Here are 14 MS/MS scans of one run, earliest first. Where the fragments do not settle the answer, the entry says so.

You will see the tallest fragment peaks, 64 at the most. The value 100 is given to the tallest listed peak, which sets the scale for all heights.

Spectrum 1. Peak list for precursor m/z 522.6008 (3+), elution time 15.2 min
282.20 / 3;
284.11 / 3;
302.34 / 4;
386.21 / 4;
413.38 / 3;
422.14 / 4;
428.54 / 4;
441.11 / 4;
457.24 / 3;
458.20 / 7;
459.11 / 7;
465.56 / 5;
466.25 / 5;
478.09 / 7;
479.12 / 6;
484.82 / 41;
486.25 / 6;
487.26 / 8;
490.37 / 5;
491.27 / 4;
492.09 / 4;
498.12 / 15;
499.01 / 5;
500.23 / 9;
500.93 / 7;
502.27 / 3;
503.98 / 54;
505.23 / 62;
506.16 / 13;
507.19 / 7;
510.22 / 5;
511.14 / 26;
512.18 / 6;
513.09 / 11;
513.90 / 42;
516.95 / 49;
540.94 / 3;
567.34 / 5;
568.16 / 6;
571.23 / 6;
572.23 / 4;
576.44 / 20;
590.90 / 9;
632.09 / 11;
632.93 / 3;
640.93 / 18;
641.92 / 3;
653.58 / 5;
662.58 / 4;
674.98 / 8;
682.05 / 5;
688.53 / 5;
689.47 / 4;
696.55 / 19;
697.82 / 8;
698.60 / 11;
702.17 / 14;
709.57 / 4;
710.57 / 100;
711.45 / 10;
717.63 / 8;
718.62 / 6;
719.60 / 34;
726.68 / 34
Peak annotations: y4 386.21, y10++ 576.44, y11++ 640.93, y12++ 697.82, y13++ 726.68, y13+++ 484.82, b6 571.23, b10++ 513.09, b11++ 590.90, b13++ 674.98, b14++ 710.57, y14+++ or b10-H2O++ 503.98, parent-H2O+++ 516.95
Candidates:
* GGGNERPQNNRPAAK - confident, 99%
Formula: C62H104N26O22
Monoisotopic mass: 1564.7818 Da
Error: -0.8 ppm
Explained intensity: 44%
Backbone bonds with an ion: 9 of 14
Protein's organism: Escherichia coli

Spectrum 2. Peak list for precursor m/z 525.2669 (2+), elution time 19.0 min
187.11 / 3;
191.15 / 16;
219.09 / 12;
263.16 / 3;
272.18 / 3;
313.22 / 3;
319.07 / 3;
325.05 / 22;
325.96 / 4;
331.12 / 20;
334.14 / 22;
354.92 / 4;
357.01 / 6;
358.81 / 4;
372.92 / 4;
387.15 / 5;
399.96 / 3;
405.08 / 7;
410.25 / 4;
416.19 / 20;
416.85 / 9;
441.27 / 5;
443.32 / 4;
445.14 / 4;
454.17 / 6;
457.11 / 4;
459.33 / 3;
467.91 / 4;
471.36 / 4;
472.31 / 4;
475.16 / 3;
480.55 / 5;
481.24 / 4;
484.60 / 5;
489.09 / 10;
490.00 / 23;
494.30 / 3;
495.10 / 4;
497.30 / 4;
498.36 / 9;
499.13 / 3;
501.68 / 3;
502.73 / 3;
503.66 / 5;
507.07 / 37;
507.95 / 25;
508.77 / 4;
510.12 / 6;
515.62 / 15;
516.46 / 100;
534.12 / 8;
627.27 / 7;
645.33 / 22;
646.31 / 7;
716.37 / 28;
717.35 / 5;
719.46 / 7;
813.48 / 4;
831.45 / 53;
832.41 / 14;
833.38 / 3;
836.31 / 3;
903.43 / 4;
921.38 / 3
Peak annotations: y3 331.12, y4 459.33, y6 645.33, y7 716.37, y8 831.45, y8++ 416.19, y9++ 490.00, b2 219.09, b3 334.14, b4 405.08, b5 534.12, b7 719.46, b9 903.43, y3-H2O 313.22, y4-H2O 441.27, y5-H2O 498.36, y6-H2O 627.27, y8-H2O 813.48, b4-H2O 387.15, a2 191.15, y6 isotope 646.31, y7 isotope 717.35, y8 isotope 832.41
Candidates:
* AFDAEGKPSK - confident, 99%
Formula: C46H72N12O16
Monoisotopic mass: 1048.5189 Da
Error: +0.3 ppm
Explained intensity: 47%
Backbone bonds with an ion: 8 of 9
Protein's organism: Escherichia coli

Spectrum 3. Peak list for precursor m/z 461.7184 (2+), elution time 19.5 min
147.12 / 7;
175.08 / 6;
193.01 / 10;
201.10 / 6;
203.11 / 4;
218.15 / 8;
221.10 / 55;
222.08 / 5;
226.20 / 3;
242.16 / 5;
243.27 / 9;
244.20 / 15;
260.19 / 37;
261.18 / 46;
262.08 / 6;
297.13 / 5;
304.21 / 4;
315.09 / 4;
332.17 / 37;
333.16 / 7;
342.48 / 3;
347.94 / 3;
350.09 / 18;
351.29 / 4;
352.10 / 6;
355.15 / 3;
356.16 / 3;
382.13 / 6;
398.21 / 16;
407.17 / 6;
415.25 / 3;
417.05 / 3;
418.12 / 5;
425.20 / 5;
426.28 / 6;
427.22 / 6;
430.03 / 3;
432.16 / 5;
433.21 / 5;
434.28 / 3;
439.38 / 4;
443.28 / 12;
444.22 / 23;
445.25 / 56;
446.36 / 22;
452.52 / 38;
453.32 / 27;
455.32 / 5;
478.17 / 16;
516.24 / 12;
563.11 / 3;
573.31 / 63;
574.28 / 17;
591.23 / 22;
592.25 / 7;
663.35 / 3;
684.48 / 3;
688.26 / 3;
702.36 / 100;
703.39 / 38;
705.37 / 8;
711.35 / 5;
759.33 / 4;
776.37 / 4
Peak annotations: y1 147.12, y2 218.15, y3 332.17, y4 445.25, y5 516.24, y6 573.31, y7 702.36, b2 221.10, b3 350.09, b4 407.17, b5 478.17, b6 591.23, b7 705.37, b8 776.37, y2-NH3 201.10, b2-H2O 203.11, b7-NH3 688.26, b8-NH3 759.33, a2 193.01, parent-H2O++ 452.52, y4 isotope 446.36, y6 isotope 574.28, b6 isotope 592.25, y7 isotope 703.39
Candidates:
* GM(diox)EGAINAK - probable, 90%
Formula: C36H63N11O15S
Monoisotopic mass: 921.4226 Da
Error: -0.4 ppm
Explained intensity: 63%
Backbone bonds with an ion: 7 of 8
Protein's organism: Escherichia coli

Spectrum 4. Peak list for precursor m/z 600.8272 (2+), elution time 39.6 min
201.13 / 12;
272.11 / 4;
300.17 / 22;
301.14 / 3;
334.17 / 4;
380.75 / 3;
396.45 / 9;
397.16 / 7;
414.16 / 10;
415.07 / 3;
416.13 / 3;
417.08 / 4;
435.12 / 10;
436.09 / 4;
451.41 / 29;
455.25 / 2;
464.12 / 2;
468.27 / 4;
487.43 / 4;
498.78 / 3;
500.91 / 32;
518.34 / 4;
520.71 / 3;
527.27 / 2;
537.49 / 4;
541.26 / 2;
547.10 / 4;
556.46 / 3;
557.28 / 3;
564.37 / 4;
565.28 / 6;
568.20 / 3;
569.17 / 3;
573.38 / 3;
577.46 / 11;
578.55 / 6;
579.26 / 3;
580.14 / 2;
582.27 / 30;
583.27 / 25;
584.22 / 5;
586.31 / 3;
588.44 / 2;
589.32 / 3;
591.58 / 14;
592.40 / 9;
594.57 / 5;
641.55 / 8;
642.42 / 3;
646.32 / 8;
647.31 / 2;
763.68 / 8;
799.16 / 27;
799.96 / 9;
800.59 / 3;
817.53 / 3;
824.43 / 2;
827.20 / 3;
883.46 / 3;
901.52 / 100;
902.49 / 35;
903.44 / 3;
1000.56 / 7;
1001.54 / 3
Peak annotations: y9 901.52, y9++ 451.41, y10 1000.56, y10++ 500.91, y11++ 565.28, b2 201.13, b3 300.17, b4 397.16, b6 541.26, y9-H2O 883.46, a3 272.11, y9 isotope 902.49, y10 isotope 1001.54
Candidates:
* AEVPSGTVLAEK - confident, 99%
Formula: C52H89N13O19
Monoisotopic mass: 1199.6398 Da
Error: +0.1 ppm
Explained intensity: 47%
Backbone bonds with an ion: 5 of 11
Protein's organism: Escherichia coli

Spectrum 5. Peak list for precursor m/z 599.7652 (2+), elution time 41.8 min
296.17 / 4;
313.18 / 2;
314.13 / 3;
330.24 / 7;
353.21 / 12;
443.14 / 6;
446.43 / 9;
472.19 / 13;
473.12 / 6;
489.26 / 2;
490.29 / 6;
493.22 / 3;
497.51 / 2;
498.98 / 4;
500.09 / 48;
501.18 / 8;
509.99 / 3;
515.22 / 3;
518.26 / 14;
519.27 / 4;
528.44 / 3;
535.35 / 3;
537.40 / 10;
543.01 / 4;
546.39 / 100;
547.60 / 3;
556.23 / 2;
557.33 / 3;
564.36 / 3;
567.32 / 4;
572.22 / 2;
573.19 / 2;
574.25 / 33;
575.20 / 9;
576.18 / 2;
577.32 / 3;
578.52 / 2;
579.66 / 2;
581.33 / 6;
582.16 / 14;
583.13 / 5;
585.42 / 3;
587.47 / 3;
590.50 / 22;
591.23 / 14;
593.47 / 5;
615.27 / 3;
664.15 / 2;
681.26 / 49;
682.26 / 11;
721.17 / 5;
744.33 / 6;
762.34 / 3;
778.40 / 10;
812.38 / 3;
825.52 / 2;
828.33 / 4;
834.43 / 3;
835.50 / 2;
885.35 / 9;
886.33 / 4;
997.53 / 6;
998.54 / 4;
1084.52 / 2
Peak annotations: y5 681.26, y6 828.33, y7 885.35, y8++ 500.09, b3 314.13, b5 518.26, b6 615.27, b7 778.40, b3-H2O 296.17, b4-H2O 353.21, b5 isotope 519.27, y5 isotope 682.26, y7 isotope 886.33
Candidates:
* EALGFPM(diox)C(cam)NK - probable, 90%
Formula: C50H79N13O17S2
Monoisotopic mass: 1197.5158 Da
Error: +0.0 ppm
Explained intensity: 32%
Backbone bonds with an ion: 6 of 9
Protein's organism: Escherichia coli

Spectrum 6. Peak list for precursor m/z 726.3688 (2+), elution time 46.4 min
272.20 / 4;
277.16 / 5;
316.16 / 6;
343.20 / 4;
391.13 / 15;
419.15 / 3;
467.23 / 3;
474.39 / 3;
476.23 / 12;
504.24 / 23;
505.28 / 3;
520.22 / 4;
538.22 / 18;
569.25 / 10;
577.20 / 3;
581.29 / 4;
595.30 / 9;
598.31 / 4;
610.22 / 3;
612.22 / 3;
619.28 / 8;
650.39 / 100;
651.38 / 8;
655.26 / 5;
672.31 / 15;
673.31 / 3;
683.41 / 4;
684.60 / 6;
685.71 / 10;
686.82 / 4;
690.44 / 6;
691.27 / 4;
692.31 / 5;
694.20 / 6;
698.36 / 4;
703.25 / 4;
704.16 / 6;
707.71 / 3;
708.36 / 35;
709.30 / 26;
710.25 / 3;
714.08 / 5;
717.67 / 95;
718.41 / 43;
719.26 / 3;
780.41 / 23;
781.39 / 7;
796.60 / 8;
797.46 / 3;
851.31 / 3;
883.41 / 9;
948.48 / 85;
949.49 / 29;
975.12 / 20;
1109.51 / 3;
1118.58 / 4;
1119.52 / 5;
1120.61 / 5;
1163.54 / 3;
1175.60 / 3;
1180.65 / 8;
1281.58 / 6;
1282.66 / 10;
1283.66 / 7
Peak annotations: y2 272.20, y3 343.20, y5 569.25, y6 683.41, y7 780.41, y9 948.48, y11 1175.60, b2 277.16, b3 391.13, b4 504.24, b6 672.31, b8 883.41, b10 1109.51, b11 1180.65, b6-NH3 655.26, b11-NH3 1163.54, a4 476.23, parent-H2O++ 717.67, b4 isotope 505.28, b6 isotope 673.31, y7 isotope 781.39, y9 isotope 949.49
Candidates:
* LM(diox)NLPAPNPEAPR - probable, 85%
Formula: C62H102N18O20S
Monoisotopic mass: 1450.7238 Da
Error: -0.6 ppm
Explained intensity: 46%
Backbone bonds with an ion: 8 of 12
Protein's organism: Escherichia coli

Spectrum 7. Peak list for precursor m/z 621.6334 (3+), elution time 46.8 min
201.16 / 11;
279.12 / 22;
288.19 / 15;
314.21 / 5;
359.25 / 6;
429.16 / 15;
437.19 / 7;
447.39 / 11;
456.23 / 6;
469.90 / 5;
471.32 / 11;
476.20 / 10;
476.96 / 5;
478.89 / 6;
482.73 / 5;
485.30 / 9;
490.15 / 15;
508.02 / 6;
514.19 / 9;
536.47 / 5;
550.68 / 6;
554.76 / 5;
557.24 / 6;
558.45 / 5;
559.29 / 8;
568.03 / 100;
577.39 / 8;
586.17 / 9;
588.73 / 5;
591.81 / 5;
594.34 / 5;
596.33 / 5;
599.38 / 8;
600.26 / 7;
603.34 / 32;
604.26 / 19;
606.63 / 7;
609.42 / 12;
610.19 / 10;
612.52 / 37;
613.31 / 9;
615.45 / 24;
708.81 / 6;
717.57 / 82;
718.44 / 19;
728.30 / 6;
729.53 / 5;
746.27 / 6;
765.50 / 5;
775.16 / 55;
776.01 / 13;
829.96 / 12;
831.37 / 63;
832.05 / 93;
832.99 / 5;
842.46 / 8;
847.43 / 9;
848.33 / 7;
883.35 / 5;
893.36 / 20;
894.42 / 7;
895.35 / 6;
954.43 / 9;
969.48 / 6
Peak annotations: y7 746.27, y8 893.36, y8++ 447.39, y13++ 717.57, y14++ 775.16, y15++ 831.37, b2 201.16, b3 314.21, b4 429.16, b9 969.48, b9++ 485.30, b14++ 765.50, b15++ 829.96, y7-H2O 728.30, b9-H2O++ 476.20, parent-H2O+++ 615.45, y8 isotope 894.42
Candidates:
* AELDPDKTVM(ox)DNLAEGK with an M+1 precursor - confident, 99%
Formula: C77H128N20O31S
Monoisotopic mass: 1860.8775 Da
Explained intensity: 36%
Backbone bonds with an ion: 7 of 16
Protein's organism: Escherichia coli

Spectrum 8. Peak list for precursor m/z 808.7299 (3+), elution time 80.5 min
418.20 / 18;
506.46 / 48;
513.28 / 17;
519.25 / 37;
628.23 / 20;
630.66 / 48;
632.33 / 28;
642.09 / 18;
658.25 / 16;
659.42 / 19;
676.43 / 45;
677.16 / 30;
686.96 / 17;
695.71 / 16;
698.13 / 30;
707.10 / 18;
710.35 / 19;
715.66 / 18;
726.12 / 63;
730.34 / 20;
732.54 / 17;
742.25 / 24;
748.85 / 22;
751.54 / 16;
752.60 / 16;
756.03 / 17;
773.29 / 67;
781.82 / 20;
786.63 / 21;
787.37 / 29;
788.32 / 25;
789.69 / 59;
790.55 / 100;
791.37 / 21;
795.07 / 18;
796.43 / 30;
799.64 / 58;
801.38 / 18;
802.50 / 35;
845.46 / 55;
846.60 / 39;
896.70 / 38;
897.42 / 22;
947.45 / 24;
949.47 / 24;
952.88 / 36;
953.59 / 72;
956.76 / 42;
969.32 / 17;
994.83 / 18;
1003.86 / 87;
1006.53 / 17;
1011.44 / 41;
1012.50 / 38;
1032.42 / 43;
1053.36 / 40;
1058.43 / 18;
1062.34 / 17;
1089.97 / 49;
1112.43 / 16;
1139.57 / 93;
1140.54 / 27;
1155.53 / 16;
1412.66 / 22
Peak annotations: y6 730.34, y7 801.38, y9 1011.44, y9++ 506.46, y11 1155.53, y20++ 1062.34, b5 513.28, b6 628.23, b7 742.25, b14 1412.66, b14++ 707.10, b9-NH3 or y8-NH3 897.42, parent-H2O+++ 802.50
Candidates:
* NSVLVDNGDLIQGSPLADYM(ox)SAK with an M+1 precursor - probable, 90%
Formula: C103H167N27O38S
Monoisotopic mass: 2422.1686 Da
Explained intensity: 15%
Backbone bonds with an ion: 8 of 22
Protein's organism: Escherichia coli

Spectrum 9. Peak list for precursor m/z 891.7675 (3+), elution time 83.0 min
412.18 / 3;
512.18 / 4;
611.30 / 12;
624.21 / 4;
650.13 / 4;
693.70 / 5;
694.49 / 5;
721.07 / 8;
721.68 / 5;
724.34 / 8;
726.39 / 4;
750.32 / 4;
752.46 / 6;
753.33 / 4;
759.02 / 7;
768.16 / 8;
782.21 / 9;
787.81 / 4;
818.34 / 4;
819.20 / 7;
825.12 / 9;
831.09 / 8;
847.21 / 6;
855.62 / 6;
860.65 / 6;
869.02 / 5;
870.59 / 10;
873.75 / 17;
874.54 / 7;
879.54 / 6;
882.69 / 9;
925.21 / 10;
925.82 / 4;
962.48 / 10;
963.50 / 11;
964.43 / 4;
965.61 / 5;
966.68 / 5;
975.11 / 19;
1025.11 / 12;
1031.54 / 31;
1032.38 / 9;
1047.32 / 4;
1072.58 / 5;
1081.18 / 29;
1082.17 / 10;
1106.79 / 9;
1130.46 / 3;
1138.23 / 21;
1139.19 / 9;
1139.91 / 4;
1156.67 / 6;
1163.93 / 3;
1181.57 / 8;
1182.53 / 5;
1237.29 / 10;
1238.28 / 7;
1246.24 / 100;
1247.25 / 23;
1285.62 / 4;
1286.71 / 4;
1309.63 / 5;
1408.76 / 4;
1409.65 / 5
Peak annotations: y4 512.18, y5 611.30, y6 724.34, y11 1285.62, y19++ 1025.11, y20++ 1106.79, b6 624.21, b7 752.46, b9 962.48, b14++ 694.49, b18++ 925.21, b19++ 975.11, b20++ 1031.54, b21++ 1081.18, b22++ 1138.23, b23++ 1181.57, b24++ 1246.24, b24-H2O++ 1237.29, y11 isotope 1286.71
Candidates:
* ASNSTYKPLPQ(deam)AGAFGEEVIVNSEY with an M+1 precursor - likely, 70%
* ASN(deam)STYKPLPQAGAFGEEVIVNSEY with an M+1 precursor - unlikely, 20%
Protein's organism: Escherichia coli

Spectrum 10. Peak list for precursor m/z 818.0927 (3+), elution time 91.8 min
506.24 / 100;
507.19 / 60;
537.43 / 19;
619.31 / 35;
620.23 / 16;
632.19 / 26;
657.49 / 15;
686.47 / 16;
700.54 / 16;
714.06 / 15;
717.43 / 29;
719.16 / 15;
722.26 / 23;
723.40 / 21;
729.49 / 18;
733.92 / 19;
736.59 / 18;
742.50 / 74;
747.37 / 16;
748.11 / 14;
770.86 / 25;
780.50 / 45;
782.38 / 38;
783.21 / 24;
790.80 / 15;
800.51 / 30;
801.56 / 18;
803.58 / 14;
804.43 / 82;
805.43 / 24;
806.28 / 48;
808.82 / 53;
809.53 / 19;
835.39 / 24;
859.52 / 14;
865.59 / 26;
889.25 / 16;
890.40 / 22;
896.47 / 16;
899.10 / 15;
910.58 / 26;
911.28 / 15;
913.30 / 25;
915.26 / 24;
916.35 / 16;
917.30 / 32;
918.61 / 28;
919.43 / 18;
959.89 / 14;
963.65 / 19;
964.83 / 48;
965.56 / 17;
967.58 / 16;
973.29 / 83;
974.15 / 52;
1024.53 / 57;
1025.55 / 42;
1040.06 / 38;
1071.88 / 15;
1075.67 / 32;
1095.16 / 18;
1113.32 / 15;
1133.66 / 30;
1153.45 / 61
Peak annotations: y4 506.24, y5 619.31, y6 747.37, y7 804.43, y8 967.58, y9 1024.53, y14++ 808.82, b8 835.39, b12++ 657.49, b13++ 714.06, b14++ 742.50, b18++ 973.29, b20++ 1095.16, b9-H2O 918.61, y5 isotope 620.23, y7 isotope 805.43, b9-H2O isotope 919.43, y9 isotope 1025.55
Candidates:
* GKPNIIVLTM(ox)DDLGYGQLPFDK with an M+2 precursor - probable, 90%
Formula: C111H176N26O34S
Monoisotopic mass: 2449.2563 Da
Explained intensity: 38%
Backbone bonds with an ion: 9 of 21
Protein's organism: Escherichia coli

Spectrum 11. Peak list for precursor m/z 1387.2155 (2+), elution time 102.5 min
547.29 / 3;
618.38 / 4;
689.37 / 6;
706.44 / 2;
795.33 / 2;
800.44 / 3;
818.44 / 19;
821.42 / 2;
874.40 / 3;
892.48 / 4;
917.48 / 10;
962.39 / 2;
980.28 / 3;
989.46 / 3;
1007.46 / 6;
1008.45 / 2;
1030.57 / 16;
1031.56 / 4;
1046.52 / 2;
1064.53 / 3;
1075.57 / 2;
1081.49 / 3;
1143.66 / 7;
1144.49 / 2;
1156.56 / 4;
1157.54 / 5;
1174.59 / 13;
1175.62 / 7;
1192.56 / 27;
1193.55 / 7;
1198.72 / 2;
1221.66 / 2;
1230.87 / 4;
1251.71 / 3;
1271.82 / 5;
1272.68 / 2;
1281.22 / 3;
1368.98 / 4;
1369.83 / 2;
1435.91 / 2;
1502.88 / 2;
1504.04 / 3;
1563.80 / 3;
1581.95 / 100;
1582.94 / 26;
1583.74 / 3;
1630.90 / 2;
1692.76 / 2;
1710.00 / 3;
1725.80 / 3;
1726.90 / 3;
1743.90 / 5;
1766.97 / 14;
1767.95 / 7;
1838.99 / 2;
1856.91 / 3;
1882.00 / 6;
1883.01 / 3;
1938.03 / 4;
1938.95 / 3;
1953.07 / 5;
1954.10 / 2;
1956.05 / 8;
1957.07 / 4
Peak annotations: y5 547.29, y6 618.38, y8 818.44, y9 917.48, y10 1030.57, y11 1143.66, y12 1271.82, y15 1581.95, y16 1710.00, y17 1766.97, y18 1882.00, y19 1953.07, y23++ 1230.87, y24++ 1281.22, b6 706.44, b7 821.42, b8 892.48, b9 1007.46, b10 1064.53, b11 1192.56, b16 1743.90, b17 1856.91, b18 1956.05, y8-H2O 800.44, y15-H2O 1563.80, y23-H2O++ 1221.66, b8-H2O 874.40, b9-H2O 989.46, b10-H2O 1046.52, b11-H2O 1174.59, b16-H2O 1725.80, b17-H2O 1838.99, b18-H2O 1938.03, b9 isotope 1008.45, y10 isotope 1031.56, y11 isotope 1144.49, b11 isotope 1193.55, y15 isotope 1582.94, y17 isotope 1767.95, y18 isotope 1883.01, y19 isotope 1954.10, b18 isotope 1957.07
Candidates:
* LVTYQTDAN(deam)GQPVNQILVEAATDIAK - confident, 99%
Formula: C121H197N31O43
Monoisotopic mass: 2772.4182 Da
Error: -0.6 ppm
Explained intensity: 84%
Backbone bonds with an ion: 15 of 25
Protein's organism: Escherichia coli

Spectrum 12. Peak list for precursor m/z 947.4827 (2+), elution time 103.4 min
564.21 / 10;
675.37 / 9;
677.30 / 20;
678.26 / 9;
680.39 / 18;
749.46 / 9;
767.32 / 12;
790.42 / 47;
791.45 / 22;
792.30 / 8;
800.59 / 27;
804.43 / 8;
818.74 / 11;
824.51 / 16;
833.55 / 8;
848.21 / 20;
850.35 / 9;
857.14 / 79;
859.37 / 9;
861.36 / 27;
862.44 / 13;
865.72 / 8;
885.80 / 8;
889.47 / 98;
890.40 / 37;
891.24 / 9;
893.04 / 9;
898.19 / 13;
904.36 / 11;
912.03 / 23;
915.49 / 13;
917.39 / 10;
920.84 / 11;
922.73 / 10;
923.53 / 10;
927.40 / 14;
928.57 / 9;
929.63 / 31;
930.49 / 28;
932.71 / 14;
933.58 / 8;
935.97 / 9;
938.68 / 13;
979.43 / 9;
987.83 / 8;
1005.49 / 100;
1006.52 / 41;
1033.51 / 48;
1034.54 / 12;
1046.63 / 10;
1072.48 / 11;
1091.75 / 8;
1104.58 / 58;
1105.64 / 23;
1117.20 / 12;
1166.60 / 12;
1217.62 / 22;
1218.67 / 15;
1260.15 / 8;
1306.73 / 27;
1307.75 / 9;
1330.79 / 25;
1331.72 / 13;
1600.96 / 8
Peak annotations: y9 804.43, y10 861.36, y12 1005.49, y13 1104.58, y14 1217.62, y15 1330.79, b5 564.21, b6 677.30, b7 790.42, b8 889.47, b10 1033.51, b11-H2O 1072.48, parent-H2O++ 938.68, b6 isotope 678.26, b7 isotope 791.45, y10 isotope 862.44, b8 isotope 890.40, y12 isotope 1006.52, b10 isotope 1034.54, y13 isotope 1105.64, y14 isotope 1218.67, y15 isotope 1331.72
Candidates:
* DAYDVLIVGSGPAGAAAAIY - probable, 90%
Formula: C86H132N20O28
Monoisotopic mass: 1892.9520 Da
Error: -0.6 ppm
Explained intensity: 53%
Backbone bonds with an ion: 6 of 19
Protein's organism: Escherichia coli

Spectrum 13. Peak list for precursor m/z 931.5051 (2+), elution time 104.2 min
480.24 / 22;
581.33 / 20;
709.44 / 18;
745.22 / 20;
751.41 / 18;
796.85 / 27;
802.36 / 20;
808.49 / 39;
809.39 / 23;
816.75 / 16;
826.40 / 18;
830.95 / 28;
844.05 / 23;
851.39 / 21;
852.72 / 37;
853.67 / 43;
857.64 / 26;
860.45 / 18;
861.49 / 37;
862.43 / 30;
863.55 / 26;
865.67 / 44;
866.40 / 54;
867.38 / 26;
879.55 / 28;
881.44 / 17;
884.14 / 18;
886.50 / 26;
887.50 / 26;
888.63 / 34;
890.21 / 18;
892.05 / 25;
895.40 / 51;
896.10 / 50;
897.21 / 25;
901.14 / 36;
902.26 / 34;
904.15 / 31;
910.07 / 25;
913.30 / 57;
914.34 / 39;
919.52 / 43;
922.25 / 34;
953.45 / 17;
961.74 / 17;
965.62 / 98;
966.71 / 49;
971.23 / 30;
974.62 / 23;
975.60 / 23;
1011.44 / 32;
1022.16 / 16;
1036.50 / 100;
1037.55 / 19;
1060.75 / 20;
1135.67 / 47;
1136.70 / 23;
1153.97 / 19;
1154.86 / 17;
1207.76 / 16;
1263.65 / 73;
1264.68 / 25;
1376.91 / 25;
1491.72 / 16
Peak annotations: y4 480.24, y7 751.41, y8 866.40, y9 965.62, y10 1036.50, y11 1135.67, y13 1263.65, y15 1491.72, y16++ 796.85, y17++ 853.67, b9 826.40, b6-H2O 581.33, b8-H2O 709.44, b9-H2O 808.49, b10-H2O 879.55, parent-H2O++ 922.25, y8 isotope 867.38, y9 isotope 966.71, y10 isotope 1037.55, y11 isotope 1136.70, y13 isotope 1264.68
Candidates:
* GVLTN(deam)LGAVAVDTGIFTGR - probable, 95%
Formula: C82H136N22O27
Monoisotopic mass: 1860.9945 Da
Error: +0.6 ppm
Explained intensity: 40%
Backbone bonds with an ion: 10 of 18
Protein's organism: Escherichia coli

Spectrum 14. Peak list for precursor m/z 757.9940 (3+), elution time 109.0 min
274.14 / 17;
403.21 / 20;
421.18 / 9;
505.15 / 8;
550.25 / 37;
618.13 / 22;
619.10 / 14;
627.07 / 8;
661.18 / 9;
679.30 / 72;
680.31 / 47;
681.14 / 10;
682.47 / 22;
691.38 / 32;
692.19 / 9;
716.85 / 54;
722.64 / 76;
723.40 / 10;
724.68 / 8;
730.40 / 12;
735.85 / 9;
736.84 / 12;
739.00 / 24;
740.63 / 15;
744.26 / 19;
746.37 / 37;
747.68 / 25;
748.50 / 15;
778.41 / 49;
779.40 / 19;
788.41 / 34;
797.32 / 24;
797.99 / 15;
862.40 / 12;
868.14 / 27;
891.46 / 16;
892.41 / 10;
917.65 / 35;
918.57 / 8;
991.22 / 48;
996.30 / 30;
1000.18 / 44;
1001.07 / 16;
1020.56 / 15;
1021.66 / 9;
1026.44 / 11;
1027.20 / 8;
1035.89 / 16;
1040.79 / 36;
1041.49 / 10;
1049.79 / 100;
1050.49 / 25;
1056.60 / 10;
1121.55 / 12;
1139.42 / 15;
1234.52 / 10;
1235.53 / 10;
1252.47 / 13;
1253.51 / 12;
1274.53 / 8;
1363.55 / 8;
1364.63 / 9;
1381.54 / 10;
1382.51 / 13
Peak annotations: y2 274.14, y3 403.21, y4 550.25, y5 679.30, y6 778.41, y7 891.46, y8 1020.56, y14++ 868.14, y15++ 917.65, y17++ 1056.60, b8 1026.44, b9 1139.42, b10 1252.47, b10++ 627.07, b11 1381.54, b11++ 691.38, b12++ 747.68, b13++ 797.32, b16++ 1000.18, b17++ 1049.79, b11-H2O 1363.55, b11-H2O++ 682.47, b12-H2O++ 739.00, b13-H2O++ 788.41, b16-H2O++ 991.22, y6 isotope 779.40, y7 isotope 892.41, y8 isotope 1021.66, b10 isotope 1253.51
Candidates:
* C(cam)DM(diox)VDDEELLELVEM(ox)EVR - probable, 85%
Formula: C91H150N22O39S3
Monoisotopic mass: 2270.9593 Da
Error: +0.4 ppm
Explained intensity: 55%
Backbone bonds with an ion: 13 of 17
Protein's organism: Escherichia coli

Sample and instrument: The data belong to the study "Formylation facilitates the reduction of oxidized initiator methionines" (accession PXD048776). Species sampled: Escherichia coli. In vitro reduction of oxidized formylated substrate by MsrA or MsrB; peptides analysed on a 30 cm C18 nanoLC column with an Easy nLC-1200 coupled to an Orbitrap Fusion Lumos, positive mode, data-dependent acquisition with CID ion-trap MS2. Conditions of this sample: method: C18 nanoLC, Orbitrap Fusion Lumos, positive mode, DDA CID. Enzyme: trypsin. Tandem mass spectra were obtained by CID. Expect fragment mass errors of up to 0.5 m/z.